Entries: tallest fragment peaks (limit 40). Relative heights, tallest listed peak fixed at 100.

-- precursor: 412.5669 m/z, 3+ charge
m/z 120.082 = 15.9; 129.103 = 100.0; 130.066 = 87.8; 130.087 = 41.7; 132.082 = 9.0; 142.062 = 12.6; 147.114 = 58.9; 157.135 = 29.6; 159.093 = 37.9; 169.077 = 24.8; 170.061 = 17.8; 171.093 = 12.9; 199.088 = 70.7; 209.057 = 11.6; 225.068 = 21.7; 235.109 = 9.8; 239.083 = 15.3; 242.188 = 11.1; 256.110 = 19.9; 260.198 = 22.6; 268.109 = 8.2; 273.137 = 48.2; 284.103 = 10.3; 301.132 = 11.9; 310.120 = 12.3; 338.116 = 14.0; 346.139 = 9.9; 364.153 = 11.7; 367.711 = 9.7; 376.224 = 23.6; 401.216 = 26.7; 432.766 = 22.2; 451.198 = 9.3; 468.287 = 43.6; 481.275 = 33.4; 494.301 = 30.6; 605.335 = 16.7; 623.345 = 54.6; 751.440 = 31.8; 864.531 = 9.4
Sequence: NWALKESFIK (prob. 99%)
Mods: none; Elemental formula: C59H90N14O15; Monoisotopic mass: 1234.6710 Da; Explained intensity: 58%; Bond coverage: 7 of 9; Protein match: L-aminoadipate-semialdehyde dehydrogenase-phosphopantetheinyl transferase (AASDHPPT, Q9NRN7); Residues: 176-185; Species: Homo sapiens; Measured neutral mass: 1234.679 Da; Order not fixed by the main ion series: N1-W2, S7-F8
Ions assigned:
- y1-H2O, 129.10
- y1, 147.11
- y5, 623.35
- a2, 273.14
- y8++, 468.29
- y1-NH3, 130.09
- imm(W), 159.09
- y6, 751.44
- y4, 494.30
- y6++, 376.22
- y2, 260.20
- y7++, 432.77
- y5-H2O, 605.34
- imm(F), 120.08
- b2, 301.13
- int. ESF, 364.15
- y2-H2O, 242.19
- b2-NH3, 284.10
- int. SF, 235.11
- y6-NH3++, 367.71
- y7, 864.53

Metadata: The sample comes from Homo sapiens. The sample was digested using trypsin. Spectra were acquired by HCD fragmentation.